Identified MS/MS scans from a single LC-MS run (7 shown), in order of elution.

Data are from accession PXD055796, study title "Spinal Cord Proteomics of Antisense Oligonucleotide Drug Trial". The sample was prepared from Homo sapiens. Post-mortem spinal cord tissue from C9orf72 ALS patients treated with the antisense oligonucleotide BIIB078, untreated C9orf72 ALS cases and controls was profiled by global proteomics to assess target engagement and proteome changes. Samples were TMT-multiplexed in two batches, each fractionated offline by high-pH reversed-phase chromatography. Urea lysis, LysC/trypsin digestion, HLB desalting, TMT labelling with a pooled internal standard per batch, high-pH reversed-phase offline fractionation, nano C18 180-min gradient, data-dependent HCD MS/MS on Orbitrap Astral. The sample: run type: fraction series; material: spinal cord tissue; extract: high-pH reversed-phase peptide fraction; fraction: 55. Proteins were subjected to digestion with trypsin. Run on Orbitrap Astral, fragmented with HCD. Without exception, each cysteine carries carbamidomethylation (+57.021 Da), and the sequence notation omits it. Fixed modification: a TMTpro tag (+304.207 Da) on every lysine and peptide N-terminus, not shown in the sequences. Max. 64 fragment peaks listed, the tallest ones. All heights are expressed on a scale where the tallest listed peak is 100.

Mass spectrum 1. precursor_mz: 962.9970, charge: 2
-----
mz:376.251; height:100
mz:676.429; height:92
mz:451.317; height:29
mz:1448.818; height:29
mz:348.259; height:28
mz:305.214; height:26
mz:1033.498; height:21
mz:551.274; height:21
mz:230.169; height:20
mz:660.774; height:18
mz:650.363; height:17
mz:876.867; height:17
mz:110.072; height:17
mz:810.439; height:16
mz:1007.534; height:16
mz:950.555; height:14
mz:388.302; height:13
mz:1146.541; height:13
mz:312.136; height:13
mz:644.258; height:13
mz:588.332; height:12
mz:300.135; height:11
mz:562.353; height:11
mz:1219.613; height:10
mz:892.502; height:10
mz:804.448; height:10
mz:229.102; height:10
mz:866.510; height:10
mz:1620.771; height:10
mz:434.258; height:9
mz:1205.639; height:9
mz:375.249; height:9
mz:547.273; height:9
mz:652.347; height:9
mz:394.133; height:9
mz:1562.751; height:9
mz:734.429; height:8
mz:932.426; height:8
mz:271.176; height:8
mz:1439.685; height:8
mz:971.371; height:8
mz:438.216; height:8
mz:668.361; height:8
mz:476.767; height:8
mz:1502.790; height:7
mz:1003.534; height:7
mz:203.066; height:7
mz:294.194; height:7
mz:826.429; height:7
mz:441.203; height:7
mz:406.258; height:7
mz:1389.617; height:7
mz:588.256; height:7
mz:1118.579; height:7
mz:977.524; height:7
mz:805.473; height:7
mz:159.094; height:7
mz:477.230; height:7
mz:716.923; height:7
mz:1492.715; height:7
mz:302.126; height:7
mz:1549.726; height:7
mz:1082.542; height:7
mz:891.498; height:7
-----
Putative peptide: APDGSWDSEPQK (0.99)
Error: -1.5 ppm
Matched intensity: 41%
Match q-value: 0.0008
Measured neutral mass: 1923.979 Da
Assigned peaks: imm W at 159.094 | tag ion at 305.214 | a1 at 348.259 | b1 at 376.251 | y1 at 451.317 | y2-NH3 at 562.353 | b3 at 588.332 | y3 at 676.429 | y4 at 805.473 | y5 at 892.502 | y6 at 1007.534 | b7 at 1033.498 | y11 at 1549.726

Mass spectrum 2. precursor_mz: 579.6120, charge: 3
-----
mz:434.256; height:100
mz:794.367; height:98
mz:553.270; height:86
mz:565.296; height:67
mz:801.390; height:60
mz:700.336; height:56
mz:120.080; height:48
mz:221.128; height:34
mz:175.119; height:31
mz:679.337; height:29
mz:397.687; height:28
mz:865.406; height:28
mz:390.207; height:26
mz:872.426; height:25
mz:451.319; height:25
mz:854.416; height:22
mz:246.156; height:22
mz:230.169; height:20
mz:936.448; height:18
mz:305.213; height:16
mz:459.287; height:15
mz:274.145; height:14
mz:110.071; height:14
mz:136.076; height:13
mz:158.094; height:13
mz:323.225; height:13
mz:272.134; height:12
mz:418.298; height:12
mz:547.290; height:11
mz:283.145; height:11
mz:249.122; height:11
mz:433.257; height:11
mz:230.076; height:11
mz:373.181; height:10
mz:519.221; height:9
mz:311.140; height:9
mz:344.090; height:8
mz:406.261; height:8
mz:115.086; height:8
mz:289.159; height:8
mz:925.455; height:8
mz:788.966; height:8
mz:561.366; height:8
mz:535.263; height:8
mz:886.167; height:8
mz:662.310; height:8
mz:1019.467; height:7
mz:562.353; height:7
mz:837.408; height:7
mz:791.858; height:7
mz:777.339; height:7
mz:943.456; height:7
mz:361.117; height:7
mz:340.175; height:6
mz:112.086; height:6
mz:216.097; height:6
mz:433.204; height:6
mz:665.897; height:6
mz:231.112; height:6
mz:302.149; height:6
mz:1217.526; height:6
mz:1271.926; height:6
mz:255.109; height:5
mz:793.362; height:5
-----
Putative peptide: EMNDAATFYTNR (0.99)
Error: -1.1 ppm
Matched intensity: 77%
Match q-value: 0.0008
Measured neutral mass: 1735.814 Da
Assigned peaks: imm R-NH3 at 112.086 | imm F at 120.080 | imm Y at 136.076 | y1-NH3 at 158.094 | y1 at 175.119 | internal TN at 216.097 | internal TF-CO at 221.128 | internal ND at 230.076 | internal TF-H2O at 231.112 | internal TF at 249.122 | y2-NH3 at 272.134 | internal FY-CO at 283.145 | y2 at 289.159 | tag ion at 305.213 | internal FY at 311.140 | internal MND at 361.117 | y3-NH3 at 373.181 | y3 at 390.207 | a1 at 406.261 | b1 at 434.256 | y4-H2O at 535.263 | b2-H2O at 547.290 | y4 at 553.270 | b2 at 565.296 | b3-NH3 at 662.310 | b3 at 679.337 | y5 at 700.336 | b4-NH3 at 777.339 | b4 at 794.367 | y6 at 801.390 | a5 at 837.408 | y7-H2O at 854.416 | b5 at 865.406 | y7 at 872.426 | y8-H2O at 925.455 | b6 at 936.448 | y8 at 943.456 | b7-H2O at 1019.467

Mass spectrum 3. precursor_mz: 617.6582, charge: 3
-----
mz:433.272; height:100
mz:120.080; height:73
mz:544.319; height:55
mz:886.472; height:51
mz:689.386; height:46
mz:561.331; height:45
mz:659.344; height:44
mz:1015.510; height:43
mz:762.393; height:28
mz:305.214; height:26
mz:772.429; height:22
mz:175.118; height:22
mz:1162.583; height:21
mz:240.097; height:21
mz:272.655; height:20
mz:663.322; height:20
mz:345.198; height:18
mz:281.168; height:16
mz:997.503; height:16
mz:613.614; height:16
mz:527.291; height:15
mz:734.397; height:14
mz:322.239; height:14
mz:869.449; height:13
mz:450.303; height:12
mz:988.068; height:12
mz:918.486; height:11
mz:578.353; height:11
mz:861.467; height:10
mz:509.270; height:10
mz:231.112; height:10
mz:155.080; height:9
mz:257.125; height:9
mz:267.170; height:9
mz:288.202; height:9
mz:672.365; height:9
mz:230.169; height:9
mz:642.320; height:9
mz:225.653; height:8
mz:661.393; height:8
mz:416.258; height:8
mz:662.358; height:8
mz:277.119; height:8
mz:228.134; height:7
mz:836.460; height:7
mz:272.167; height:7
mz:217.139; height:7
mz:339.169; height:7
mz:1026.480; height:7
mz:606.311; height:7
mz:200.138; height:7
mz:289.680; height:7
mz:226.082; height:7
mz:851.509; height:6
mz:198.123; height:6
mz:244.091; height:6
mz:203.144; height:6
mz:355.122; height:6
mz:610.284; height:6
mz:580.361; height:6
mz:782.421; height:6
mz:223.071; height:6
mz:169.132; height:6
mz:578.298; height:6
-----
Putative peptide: QQQFENLDQQLR (0.99)
Error: -4.3 ppm
Matched intensity: 64%
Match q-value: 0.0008
Measured neutral mass: 1849.953 Da
Assigned peaks: imm F at 120.080 | y1 at 175.118 | internal NL-CO at 200.138 | internal EN-H2O at 226.082 | internal NL at 228.134 | internal EN at 244.091 | internal QQ at 257.125 | internal FE at 277.119 | y2 at 288.202 | tag ion at 305.214 | y3 at 416.258 | b1 at 433.272 | y4-NH3 at 527.291 | y4 at 544.319 | b2 at 561.331 | y5-NH3 at 642.320 | y5 at 659.344 | a3 at 661.393 | b3-NH3 at 672.365 | b3 at 689.386 | y6 at 772.429 | b4 at 836.460 | y7-NH3 at 869.449 | y7 at 886.472 | y8-H2O at 997.503 | y8 at 1015.510 | y9 at 1162.583

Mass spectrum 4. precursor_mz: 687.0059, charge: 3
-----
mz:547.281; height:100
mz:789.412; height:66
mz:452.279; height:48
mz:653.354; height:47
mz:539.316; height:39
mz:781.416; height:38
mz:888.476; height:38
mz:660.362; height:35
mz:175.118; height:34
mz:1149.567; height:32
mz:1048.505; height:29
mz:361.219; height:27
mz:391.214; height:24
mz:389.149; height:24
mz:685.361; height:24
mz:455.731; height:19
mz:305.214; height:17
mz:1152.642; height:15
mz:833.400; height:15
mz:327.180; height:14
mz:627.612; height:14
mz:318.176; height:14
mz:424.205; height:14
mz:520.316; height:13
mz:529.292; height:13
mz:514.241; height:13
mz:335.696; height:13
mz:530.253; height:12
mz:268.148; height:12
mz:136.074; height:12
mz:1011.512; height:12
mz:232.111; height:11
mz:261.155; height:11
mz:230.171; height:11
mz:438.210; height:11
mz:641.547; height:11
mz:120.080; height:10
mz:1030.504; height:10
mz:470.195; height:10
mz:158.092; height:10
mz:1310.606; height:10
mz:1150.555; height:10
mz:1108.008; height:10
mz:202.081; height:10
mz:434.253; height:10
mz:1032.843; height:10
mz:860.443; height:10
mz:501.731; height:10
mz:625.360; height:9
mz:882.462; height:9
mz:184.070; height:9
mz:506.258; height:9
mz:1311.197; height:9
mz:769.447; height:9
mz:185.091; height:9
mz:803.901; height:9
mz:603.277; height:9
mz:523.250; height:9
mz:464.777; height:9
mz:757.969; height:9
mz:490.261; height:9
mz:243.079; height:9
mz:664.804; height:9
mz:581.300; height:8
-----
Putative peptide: FSNQETCVEIGESVR (0.99)
Error: -2.6 ppm
Matched intensity: 58%
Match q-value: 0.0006
Measured neutral mass: 2057.996 Da
Assigned peaks: imm F at 120.080 | y1-NH3 at 158.092 | y1 at 175.118 | internal SN-H2O at 184.070 | internal SN at 202.081 | tag ion at 305.214 | y3 at 361.219 | internal CVE at 389.149 | b1 at 452.279 | y4 at 490.261 | y5-NH3 at 530.253 | b2 at 539.316 | y5 at 547.281 | a3 at 625.360 | b3 at 653.354 | y6 at 660.362 | b4 at 781.416 | y7 at 789.412 | y8 at 888.476 | b6 at 1011.512 | y9-H2O at 1030.504 | y9 at 1048.505 | y10 at 1149.567

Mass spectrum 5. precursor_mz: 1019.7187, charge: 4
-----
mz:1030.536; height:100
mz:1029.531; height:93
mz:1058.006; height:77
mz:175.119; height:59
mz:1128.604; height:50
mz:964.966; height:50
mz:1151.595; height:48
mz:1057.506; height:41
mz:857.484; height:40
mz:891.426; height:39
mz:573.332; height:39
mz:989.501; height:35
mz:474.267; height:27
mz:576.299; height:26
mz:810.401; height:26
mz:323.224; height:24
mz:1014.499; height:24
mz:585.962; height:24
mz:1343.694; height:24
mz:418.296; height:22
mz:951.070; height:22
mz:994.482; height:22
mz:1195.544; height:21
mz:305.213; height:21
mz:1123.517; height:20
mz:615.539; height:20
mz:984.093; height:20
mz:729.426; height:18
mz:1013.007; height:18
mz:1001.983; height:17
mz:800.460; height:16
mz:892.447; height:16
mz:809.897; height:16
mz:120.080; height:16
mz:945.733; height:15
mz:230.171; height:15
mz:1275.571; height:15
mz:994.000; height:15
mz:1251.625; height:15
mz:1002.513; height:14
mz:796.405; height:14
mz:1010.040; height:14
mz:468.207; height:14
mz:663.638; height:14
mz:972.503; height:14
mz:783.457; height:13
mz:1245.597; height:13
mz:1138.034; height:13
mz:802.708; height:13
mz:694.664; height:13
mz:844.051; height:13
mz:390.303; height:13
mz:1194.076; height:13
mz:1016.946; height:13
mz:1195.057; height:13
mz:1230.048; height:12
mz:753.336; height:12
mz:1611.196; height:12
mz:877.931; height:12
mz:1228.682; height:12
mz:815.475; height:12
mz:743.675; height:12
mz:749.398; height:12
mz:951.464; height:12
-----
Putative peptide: LVHDMNHPPSGEYFGQCGGCGEDVVGDGAGVVALDR (0.90)
Error: -3.1 ppm
Matched intensity: 57%
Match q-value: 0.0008
Measured neutral mass: 4074.846 Da
Assigned peaks: imm F at 120.080 | y1 at 175.119 | tag ion at 305.213 | a1 at 390.303 | b1 at 418.296 | internal PPSGE at 468.207 | y4 at 474.267 | y5 at 573.332 | b7²⁺ at 576.299 | y7 at 729.426 | y8 at 800.460 | b12²⁺ at 809.897 | b12²⁺ isotope at 810.401 | y9 at 857.484 | b13²⁺ at 891.426 | b14²⁺ at 964.966 | y10 at 972.503 | y11 at 1029.531 | y11 isotope at 1030.536 | b16²⁺ at 1057.506 | b16²⁺ isotope at 1058.006 | y12 at 1128.604 | b7 at 1151.595

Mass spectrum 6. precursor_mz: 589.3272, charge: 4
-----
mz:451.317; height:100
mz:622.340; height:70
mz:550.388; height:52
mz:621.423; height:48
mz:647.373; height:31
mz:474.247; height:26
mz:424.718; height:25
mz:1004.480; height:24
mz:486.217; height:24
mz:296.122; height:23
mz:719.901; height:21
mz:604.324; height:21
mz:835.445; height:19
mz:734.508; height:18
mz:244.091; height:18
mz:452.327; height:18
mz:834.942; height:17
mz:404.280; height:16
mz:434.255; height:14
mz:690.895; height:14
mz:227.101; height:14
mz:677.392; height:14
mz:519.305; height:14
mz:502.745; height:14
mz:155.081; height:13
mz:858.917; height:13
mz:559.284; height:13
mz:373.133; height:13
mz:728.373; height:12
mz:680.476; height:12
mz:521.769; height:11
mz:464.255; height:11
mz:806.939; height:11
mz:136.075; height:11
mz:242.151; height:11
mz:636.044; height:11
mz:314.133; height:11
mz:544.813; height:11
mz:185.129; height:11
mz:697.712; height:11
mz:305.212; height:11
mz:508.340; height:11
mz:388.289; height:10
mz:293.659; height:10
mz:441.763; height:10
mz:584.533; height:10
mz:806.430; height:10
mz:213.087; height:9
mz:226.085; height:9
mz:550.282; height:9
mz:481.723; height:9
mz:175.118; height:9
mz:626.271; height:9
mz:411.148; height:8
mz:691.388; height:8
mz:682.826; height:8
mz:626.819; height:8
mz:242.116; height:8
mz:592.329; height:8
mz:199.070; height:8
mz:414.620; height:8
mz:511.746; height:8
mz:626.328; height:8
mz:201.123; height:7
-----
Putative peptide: ETSPESSLIQDEIAVK (0.90)
Error: -3.3 ppm
Matched intensity: 42%
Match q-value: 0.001
Measured neutral mass: 2353.280 Da
Assigned peaks: internal SPE-H2O at 296.122 | tag ion at 305.212 | internal SPE at 314.133 | internal QDE at 373.133 | b1 at 434.255 | y1 at 451.317 | internal IQDE at 486.217 | y7-H2O²⁺ at 544.813 | y2 at 550.388 | b3-H2O at 604.324 | y3 at 621.423 | b3 at 622.340 | y4 at 734.508 | b7-H2O at 1004.480

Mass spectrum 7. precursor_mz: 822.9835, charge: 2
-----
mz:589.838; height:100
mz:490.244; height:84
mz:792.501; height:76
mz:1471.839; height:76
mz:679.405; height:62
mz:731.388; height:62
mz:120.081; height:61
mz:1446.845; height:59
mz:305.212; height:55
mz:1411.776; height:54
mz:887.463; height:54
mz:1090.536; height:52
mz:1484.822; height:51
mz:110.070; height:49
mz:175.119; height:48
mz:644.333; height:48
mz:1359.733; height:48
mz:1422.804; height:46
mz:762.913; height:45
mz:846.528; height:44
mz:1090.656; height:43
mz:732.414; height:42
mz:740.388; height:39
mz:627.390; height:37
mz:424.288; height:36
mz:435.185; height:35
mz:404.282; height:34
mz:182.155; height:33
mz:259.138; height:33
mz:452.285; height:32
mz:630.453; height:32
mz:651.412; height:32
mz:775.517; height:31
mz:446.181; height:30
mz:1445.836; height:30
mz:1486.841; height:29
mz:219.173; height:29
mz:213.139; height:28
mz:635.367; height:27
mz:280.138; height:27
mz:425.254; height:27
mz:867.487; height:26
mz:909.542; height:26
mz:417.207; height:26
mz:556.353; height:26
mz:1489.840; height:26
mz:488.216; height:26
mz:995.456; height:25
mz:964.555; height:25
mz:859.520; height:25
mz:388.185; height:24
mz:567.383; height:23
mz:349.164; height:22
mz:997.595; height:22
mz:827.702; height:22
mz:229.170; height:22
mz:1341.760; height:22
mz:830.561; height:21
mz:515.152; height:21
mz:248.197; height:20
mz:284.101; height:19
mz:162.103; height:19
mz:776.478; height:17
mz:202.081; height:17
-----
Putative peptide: FNILILYSTTR (0.98)
Error: -2.8 ppm
Matched intensity: 18%
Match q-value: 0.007
Measured neutral mass: 1643.952 Da
Assigned peaks: imm F at 120.081 | y1 at 175.119 | y2-NH3 at 259.138 | a1 at 424.288 | b1 at 452.285 | a3 at 651.412 | b3 at 679.405 | y6 at 740.388 | b4 at 792.501